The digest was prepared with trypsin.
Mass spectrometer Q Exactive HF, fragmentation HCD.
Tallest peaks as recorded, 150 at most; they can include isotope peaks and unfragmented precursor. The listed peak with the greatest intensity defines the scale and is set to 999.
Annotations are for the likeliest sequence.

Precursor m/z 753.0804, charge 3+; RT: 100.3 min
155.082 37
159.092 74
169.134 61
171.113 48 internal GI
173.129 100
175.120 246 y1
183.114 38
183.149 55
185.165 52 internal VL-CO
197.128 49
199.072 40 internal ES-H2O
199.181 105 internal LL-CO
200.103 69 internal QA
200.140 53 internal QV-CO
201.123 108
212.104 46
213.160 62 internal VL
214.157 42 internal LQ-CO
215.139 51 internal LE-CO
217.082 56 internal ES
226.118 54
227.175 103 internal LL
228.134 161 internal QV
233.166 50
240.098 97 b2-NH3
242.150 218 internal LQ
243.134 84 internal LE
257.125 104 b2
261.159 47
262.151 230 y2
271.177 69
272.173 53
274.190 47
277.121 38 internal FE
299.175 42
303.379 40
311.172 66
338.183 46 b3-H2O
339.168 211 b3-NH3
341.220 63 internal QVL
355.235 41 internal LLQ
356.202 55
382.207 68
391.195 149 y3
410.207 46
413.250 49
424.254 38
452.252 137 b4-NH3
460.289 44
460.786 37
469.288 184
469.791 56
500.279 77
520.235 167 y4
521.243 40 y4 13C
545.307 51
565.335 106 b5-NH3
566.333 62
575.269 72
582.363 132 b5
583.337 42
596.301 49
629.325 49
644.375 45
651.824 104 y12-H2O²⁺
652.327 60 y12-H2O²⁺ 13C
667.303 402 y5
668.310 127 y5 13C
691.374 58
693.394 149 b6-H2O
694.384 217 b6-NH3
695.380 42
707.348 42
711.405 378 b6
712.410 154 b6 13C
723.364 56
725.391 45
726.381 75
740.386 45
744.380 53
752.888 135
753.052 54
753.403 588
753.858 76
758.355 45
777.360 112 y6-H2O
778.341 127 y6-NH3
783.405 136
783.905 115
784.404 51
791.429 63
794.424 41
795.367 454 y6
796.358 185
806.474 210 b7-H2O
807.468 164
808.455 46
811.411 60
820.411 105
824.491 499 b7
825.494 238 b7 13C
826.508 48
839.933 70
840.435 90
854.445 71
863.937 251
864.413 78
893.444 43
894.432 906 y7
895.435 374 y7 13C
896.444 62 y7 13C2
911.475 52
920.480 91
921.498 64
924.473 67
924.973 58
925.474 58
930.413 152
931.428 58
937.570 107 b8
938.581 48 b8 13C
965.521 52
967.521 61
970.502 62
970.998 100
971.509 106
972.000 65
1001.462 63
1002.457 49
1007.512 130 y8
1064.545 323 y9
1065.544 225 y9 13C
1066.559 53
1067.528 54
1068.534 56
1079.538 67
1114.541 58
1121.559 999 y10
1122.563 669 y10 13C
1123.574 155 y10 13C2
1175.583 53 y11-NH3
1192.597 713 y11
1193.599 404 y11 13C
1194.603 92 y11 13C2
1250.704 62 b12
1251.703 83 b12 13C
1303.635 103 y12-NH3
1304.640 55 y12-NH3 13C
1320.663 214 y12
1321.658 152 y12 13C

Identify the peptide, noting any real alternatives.
  QQVLLELLQAGGIVQFEESR | almost certain, 99%

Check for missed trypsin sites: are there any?
It has none.

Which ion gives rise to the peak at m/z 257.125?
It is b2 at m/z 257.125: the first 2 residues (QQ), charge 1+.